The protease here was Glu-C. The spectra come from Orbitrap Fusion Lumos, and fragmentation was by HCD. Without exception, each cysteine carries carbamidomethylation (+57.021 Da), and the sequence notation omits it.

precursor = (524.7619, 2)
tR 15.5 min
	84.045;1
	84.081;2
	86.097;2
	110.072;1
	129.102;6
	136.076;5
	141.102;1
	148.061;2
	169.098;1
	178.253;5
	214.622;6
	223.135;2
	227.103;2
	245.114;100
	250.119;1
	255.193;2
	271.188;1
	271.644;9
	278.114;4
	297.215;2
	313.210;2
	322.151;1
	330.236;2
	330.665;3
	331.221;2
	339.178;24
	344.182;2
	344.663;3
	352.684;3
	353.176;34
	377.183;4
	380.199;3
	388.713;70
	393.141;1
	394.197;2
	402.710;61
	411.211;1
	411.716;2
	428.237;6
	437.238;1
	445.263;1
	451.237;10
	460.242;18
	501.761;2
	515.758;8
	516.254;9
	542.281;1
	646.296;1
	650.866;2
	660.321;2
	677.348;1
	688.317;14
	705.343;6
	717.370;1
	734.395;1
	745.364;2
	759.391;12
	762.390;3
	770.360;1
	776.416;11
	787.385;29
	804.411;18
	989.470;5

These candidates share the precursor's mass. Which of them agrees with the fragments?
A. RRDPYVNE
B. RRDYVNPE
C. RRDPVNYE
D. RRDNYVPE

Candidate D.

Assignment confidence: high, 99%
Peak labels:
148.061: y1
245.114: y2
344.182: y3
313.210: b2
428.237: b3
542.281: b4
271.644: b4^2
705.343: b5
353.176: b5^2
804.411: b6
402.710: b6^2
451.237: b7^2
227.103: y2-H2O
411.211: b3-NH3
688.317: b5-NH3
344.663: b5-NH3^2
787.385: b6-NH3
394.197: b6-NH3^2
677.348: a5
776.416: a6
515.758: prec-H2O^2
516.254: prec-NH3^2
250.119: internal-NY-CO
278.114: internal-NY
377.183: internal-NYV
393.141: internal-DNY
84.045: imm. E-H2O
136.076: imm. Y